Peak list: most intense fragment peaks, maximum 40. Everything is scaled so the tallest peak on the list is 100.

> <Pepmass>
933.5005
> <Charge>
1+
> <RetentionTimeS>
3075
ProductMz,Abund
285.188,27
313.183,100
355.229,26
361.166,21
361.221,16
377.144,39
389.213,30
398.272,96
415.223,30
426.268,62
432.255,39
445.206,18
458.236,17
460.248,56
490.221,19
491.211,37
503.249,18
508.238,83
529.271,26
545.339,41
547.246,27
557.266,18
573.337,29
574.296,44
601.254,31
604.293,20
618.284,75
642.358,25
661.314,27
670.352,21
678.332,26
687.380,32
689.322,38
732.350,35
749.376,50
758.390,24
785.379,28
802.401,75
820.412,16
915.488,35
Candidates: {"IAAGIFNDL": "99%"}
PTMs: none | Mass error: -3.8 ppm | Bonds covered: 8 of 8 | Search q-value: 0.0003 | Protein match: Proteasome subunit beta type-7 (PSMB7, Q99436) | Taxon: Homo sapiens | Measured neutral mass: 932.493 Da | Residues the ladder does not order: none
What each peak is: y3 361.166, y4 508.238, y6 678.332, y7 749.376, y8 820.412, b4 313.183, b5 426.268, b6 573.337, b7 687.380, b8 802.401, y4-H2O 490.221, y4-NH3 491.211, y5-NH3 604.293, y6-NH3 661.314, y7-NH3 732.350, b7-NH3 670.352, b8-NH3 785.379, a4 285.188, a5 398.272, a6 545.339, precursor-H2O 915.488, FND internal 377.144, AGIF internal 389.213

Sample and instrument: Source organism: Homo sapiens. Conditions of this sample: material: pleural effusion cells; clinical group: epithelioid malignant pleural mesothelioma; extract: HLA class I peptides (W6/32 immunoprecipitation). Enzyme: none (no digestion step). The instrument was Bruker Daltonics timsTOF series.